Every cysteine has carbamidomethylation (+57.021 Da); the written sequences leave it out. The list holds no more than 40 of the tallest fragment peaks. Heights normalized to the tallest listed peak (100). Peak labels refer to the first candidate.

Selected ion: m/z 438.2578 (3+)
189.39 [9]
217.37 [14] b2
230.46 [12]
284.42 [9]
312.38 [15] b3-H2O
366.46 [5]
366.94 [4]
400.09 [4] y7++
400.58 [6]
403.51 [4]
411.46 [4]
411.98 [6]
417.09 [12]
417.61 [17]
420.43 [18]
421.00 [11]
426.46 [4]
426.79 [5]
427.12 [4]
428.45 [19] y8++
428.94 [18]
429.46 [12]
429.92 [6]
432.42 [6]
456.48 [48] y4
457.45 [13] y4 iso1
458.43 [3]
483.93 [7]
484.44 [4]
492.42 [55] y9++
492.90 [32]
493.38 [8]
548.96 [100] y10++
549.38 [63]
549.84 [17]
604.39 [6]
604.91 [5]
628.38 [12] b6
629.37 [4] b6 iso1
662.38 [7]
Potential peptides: {"ESIQGITKPAIR": "99%"}
Theoretical neutral mass: 1311.7510 Da | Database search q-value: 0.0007 | Neutral mass: 1311.752 Da

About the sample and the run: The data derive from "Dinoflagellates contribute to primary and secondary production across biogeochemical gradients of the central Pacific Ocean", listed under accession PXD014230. The sample: organism: marine plankton community; material: particulate biomass on filter; setting: 500 m depth; station: 5. Protease for the digest: trypsin. Analysis was carried out on Orbitrap Fusion. Fragment tolerance: 0.5 m/z.